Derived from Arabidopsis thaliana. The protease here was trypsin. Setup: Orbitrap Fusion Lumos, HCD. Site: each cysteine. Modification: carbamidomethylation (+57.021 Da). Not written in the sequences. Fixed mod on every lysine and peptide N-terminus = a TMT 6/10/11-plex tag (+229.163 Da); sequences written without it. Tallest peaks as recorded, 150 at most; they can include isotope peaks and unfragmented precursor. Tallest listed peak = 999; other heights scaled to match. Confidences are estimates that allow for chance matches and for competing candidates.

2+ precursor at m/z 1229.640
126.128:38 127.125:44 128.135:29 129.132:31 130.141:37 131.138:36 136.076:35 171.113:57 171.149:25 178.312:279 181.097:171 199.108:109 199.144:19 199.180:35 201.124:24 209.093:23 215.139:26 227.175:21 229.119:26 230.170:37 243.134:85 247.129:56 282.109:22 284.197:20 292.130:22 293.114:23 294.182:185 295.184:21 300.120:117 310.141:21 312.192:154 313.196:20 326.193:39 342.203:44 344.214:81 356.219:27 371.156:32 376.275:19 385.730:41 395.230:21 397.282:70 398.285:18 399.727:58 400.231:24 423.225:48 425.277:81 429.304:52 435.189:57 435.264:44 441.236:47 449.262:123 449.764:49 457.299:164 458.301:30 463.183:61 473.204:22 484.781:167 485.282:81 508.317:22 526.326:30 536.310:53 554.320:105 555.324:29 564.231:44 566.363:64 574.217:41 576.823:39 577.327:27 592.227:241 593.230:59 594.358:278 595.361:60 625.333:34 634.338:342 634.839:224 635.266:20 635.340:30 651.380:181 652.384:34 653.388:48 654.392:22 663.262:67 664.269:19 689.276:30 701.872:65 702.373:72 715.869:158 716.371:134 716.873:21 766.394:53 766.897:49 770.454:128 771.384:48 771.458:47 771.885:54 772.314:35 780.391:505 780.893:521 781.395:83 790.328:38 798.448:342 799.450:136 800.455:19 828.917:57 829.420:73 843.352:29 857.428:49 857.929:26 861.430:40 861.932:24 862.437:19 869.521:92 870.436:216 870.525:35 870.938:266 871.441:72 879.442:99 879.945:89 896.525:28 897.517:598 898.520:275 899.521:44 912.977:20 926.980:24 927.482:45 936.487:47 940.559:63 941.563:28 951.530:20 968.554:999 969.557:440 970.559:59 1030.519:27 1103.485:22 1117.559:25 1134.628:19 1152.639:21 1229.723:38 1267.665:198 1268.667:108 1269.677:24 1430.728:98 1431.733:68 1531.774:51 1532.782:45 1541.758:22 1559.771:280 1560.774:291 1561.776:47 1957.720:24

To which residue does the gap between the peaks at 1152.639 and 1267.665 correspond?
Gap 115.026: aspartate (D), residue mass 115.027.

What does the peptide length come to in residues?
20 residues.

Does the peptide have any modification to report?
Modifications to report: none.

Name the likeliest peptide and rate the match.
NLHGFVAPSDYEPTLIEVVE [99%]

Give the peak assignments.
126.128 reporter, 127.125 reporter, 128.135 reporter, 129.132 reporter, 130.141 reporter, 131.138 reporter, 136.076 imm. Y, 171.113 int. VA, 171.149 int. VV-CO, 181.097 int. PT-H2O, 199.108 int. PT, 199.144 int. VV, 199.180 int. LI-CO, 215.139 int. TL, 227.175 int. LI, 229.119 y2-H2O, 230.170 cleaved tag, 243.134 int. IE, 247.129 y2, 282.109 int. PSD-H2O, 293.114 int. YE, 294.182 int. PTL-H2O, 295.184 int. PTL-H2O iso1, 300.120 int. PSD, 312.192 int. PTL, 313.196 int. PTL iso1, 342.203 int. IEV, 344.214 b1, 356.219 int. LIE, 371.156 int. APSD, 425.277 int. PTLI, 429.304 a2, 441.236 int. EPTL, 457.299 b2, 458.301 b2 iso1, 463.183 int. PSDY, 554.320 int. PTLIE, 555.324 int. PTLIE iso1, 566.363 a3, 592.227 int. PSDYE, 593.230 int. PSDYE iso1, 594.358 b3, 595.361 b3 iso1, 625.333 b10-H2O²⁺, 634.338 b10²⁺, 634.839 b10²⁺ iso1, 635.340 b10²⁺ iso2, 651.380 b4, 652.384 b4 iso1, 653.388 int. PTLIEV, 654.392 int. PTLIEV iso1, 689.276 int. PSDYEP, 715.869 b11²⁺, 716.371 b11²⁺ iso1, 716.873 b11²⁺ iso2, 770.454 a5, 771.384 b12-H2O²⁺, 771.458 a5 iso1, 771.885 b12-NH3²⁺, 780.391 b12²⁺, 780.893 b12²⁺ iso1, 781.395 b12²⁺ iso2, 798.448 b5, 799.450 b5 iso1, 800.455 b5 iso2, 828.917 b13²⁺, 829.420 b13²⁺ iso1, 869.521 a6, 870.436 b14-H2O²⁺, 870.525 a6 iso1, 870.938 b14-H2O²⁺ iso1, 871.441 b14-H2O²⁺ iso2, 879.442 b14²⁺, 879.945 b14²⁺ iso1, 897.517 b6, 898.520 b6 iso1, 899.521 b6 iso2, 926.980 b15-H2O²⁺, 927.482 b15-H2O²⁺ iso1, 940.559 a7, 941.563 a7 iso1, 951.530 b7-NH3, 968.554 b7, 969.557 b7 iso1, 970.559 b7 iso2, 1134.628 b9-H2O, 1152.639 b9, 1267.665 b10, 1268.667 b10 iso1, 1269.677 b10 iso2, 1430.728 b11, 1431.733 b11 iso1, 1531.774 a12, 1532.782 a12 iso1, 1541.758 b12-H2O, 1559.771 b12, 1560.774 b12 iso1, 1561.776 b12 iso2

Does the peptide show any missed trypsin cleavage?
No.